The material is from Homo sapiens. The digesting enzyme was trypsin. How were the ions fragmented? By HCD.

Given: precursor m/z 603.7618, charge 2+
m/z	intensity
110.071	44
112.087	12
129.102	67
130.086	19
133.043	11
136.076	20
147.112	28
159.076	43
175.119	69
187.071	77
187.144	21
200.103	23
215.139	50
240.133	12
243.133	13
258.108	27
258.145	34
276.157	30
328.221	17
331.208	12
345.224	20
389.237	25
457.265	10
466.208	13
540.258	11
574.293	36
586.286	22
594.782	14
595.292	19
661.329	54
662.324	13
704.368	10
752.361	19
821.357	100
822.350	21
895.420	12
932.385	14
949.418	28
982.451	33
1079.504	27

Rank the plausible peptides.
DAAQC[+57.0215]SGGDVAR, 0.99

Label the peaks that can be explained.
112.087 -> imm R-17 | 133.043 -> imm C(cam) | 159.076 -> a2 | 175.119 -> y1 | 187.071 -> b2 | 200.103 -> int(AQ) | 258.108 -> b3 | 345.224 -> y3 | 466.208 -> y9-18(2+) | 574.293 -> y6 | 661.329 -> y7 | 821.357 -> y8 | 932.385 -> y9-17 | 949.418 -> y9